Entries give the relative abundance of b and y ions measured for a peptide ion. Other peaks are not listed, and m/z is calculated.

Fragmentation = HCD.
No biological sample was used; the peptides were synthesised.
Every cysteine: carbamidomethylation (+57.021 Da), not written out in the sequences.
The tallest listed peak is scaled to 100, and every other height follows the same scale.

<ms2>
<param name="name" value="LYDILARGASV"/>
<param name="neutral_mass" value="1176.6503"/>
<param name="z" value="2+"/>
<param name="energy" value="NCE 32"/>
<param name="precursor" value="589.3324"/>
<mz>1064.573 1060.579 973.547 902.509 901.510 845.488 786.483 673.399 560.315 505.266 489.278 392.182 277.155 205.118 118.086</mz>
<int>20 3 7 32 100 2 31 54 32 4 7 39 14 10 3</int>
<assignment>"y10" "b10" "b9" "b8" "y9" "b7" "y8" "y7" "y6" "b4" "y5" "b3" "b2" "y2" "y1"</assignment>
</ms2>

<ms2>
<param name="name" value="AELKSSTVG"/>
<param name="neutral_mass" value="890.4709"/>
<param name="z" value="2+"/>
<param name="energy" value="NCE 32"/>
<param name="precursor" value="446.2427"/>
<mz>717.378 691.398 616.330 578.314 529.298 442.266 314.171 201.087 175.108</mz>
<int>100 64 19 33 27 21 21 97 49</int>
<assignment>"b7" "y7" "b6" "y6" "b5" "b4" "b3" "b2" "y2"</assignment>
</ms2>

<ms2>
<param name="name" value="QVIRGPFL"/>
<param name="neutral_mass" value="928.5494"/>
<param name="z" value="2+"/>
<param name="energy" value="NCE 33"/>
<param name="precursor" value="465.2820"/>
<mz>801.498 798.462 702.430 589.346 554.341 399.735 376.223 326.200 279.170 228.134 132.102</mz>
<int>20 6 100 32 6 26 4 4 6 6 35</int>
<assignment>"y7" "b7" "y6" "y5" "b5" "b7^2" "y3" "b6^2" "y2" "b2" "y1"</assignment>
</ms2>

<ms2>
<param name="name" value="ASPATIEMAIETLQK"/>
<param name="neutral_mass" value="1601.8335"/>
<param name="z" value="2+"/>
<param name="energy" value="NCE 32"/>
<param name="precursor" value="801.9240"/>
<mz>1444.772 1347.719 1276.682 1175.634 1062.550 985.502 933.507 872.418 802.467 731.430 722.889 670.341 618.346 541.298 489.303 428.214 388.255 327.166 275.171 256.129 159.076 147.113</mz>
<int>7 17 50 49 100 2 58 6 76 34 48 4 37 7 41 13 16 12 18 15 6 15</int>
<assignment>"y13" "y12" "y11" "y10" "y9" "b10" "y8" "b9" "y7" "y6" "y13^2" "b7" "y5" "b6" "y4" "b5" "y3" "b4" "y2" "b3" "b2" "y1"</assignment>
</ms2>

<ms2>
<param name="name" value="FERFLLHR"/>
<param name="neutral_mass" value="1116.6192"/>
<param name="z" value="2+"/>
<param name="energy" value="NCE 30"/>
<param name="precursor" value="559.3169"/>
<mz>943.515 806.456 685.414 538.346 472.261 433.219 425.262 421.261 312.178 277.118 175.119</mz>
<int>52 25 26 9 8 17 8 41 9 8 100</int>
<assignment>"b7" "b6" "y5" "y4" "b7^2" "b3" "y3" "y6^2" "y2" "b2" "y1"</assignment>
</ms2>

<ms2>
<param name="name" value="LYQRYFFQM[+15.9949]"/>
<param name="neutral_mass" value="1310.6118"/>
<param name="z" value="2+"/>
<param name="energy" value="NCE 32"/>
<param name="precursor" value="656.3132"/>
<mz>1198.535 1146.573 1035.472 1018.515 907.413 871.446 724.378 588.249 561.314 441.180 436.227 405.213 294.112 277.155 166.053</mz>
<int>13 65 47 100 16 93 29 2 39 19 3 3 27 11 97</int>
<assignment>"y8" "b8" "y7" "b7" "y6" "b6" "b5" "y4" "b4" "y3" "b6^2" "b3" "y2" "b2" "y1"</assignment>
</ms2>

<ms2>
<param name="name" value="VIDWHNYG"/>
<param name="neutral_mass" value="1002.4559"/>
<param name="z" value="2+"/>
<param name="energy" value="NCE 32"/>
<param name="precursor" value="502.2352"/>
<mz>904.395 791.311 765.368 676.284 490.204 353.146 328.187 239.103 213.160</mz>
<int>31 100 4 39 80 5 7 7 31</int>
<assignment>"y7" "y6" "b6" "y5" "y4" "y3" "b3" "y2" "b2"</assignment>
</ms2>

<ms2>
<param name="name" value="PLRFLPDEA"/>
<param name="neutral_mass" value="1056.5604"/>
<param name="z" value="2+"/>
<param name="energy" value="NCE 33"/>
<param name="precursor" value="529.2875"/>
<mz>968.520 960.515 847.431 839.477 724.450 627.398 514.314 484.764 431.177 420.242 367.245 362.729 334.124 314.202 257.660 219.098 211.144</mz>
<int>13 4 6 78 2 100 16 12 33 47 12 12 4 16 2 5 3</int>
<assignment>"b8" "y8" "y7" "b7" "b6" "b5" "b4" "b8^2" "y4" "b7^2" "b3" "b6^2" "y3" "b5^2" "b4^2" "y2" "b2"</assignment>
</ms2>

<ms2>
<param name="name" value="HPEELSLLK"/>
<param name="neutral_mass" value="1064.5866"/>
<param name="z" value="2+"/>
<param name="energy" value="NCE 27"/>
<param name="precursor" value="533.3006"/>
<mz>928.535 919.488 831.482 806.404 702.440 693.320 606.288 573.397 493.204 464.771 460.313 373.281 347.164 260.197 235.119 147.113</mz>
<int>50 12 16 14 6 5 2 3 2 100 3 2 1 12 28 25</int>
<assignment>"y8" "b8" "y7" "b7" "y6" "b6" "b5" "y5" "b4" "y8^2" "y4" "y3" "b6^2" "y2" "b2" "y1"</assignment>
</ms2>

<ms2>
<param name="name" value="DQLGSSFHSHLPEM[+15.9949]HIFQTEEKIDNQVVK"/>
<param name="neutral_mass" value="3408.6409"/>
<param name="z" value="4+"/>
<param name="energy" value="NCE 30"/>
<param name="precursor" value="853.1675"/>
<mz>1577.817 1302.690 1269.636 1234.053 1209.565 1157.591 1101.049 1096.481 1072.600 1056.192 1018.498 999.491 988.001 970.480 959.422 941.773 941.469 914.484 892.446 845.954 815.462 789.412 772.063 734.368 702.378 659.003 605.286 587.351 536.803 472.282 414.198 357.177 345.250 246.181 244.093 147.113</mz>
<int>3 4 3 3 7 3 24 6 3 33 46 7 6 9 1 3 4 6 6 6 12 21 3 15 10 3 1 9 3 1 1 9 1 9 100 10</int>
<assignment>"y13" "y11" "y21^2" "b21^2" "b11" "y19^2" "y18^2" "b10" "y9" "y27^3" "y26^3" "y25^3" "y16^2" "y24^3" "b9" "b24^3" "y23^3" "y15^2" "y22^3" "y14^2" "y7" "y13^2" "y19^3" "y18^3" "y6" "y16^3" "b11^2" "y5" "y9^2" "y8^2" "b4" "b3" "y3" "y2" "b2" "y1"</assignment>
</ms2>

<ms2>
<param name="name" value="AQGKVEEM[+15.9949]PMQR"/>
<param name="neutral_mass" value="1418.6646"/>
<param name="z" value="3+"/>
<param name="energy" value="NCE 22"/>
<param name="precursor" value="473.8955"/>
<mz>1035.460 936.391 889.408 742.373 678.306 674.821 613.330 610.792 582.281 531.271 445.208 434.218 371.690 339.657 303.178 266.139 200.103</mz>
<int>1 1 3 5 3 5 2 100 2 42 11 2 3 4 2 10 19</int>
<assignment>"y8" "y7" "b8" "b7" "y5" "y11^2" "b6" "y10^2" "y9^2" "y4" "b8^2" "y3" "b7^2" "y5^2" "y2" "y4^2" "b2"</assignment>
</ms2>

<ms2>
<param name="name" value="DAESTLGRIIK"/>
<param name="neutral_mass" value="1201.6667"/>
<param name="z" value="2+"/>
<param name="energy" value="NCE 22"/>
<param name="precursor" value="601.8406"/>
<mz>1056.568 1016.610 943.484 887.567 800.535 699.488 617.278 586.404 544.327 529.382 508.809 504.194 472.246 444.287 415.704 403.146 373.281 316.114 260.197 187.071 147.113</mz>
<int>50 4 32 25 18 23 7 39 100 3 43 3 15 43 18 8 4 26 22 27 51</int>
<assignment>"b10" "y9" "b9" "y8" "y7" "y6" "b6" "y5" "y10^2" "y4" "y9^2" "b5" "b9^2" "y8^2" "b8^2" "b4" "y3" "b3" "y2" "b2" "y1"</assignment>
</ms2>

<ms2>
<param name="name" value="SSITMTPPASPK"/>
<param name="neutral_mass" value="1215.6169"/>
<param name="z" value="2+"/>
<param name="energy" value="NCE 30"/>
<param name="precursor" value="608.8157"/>
<mz>1042.560 973.466 929.476 828.428 697.388 621.291 596.340 520.244 499.287 389.203 331.198 298.674 288.155 244.166 175.071 147.113</mz>
<int>5 2 75 40 69 2 100 2 7 20 8 1 12 10 8 11</int>
<assignment>"y10" "b10" "y9" "y8" "y7" "b6" "y6" "b5" "y5" "b4" "y3" "y6^2" "b3" "y2" "b2" "y1"</assignment>
</ms2>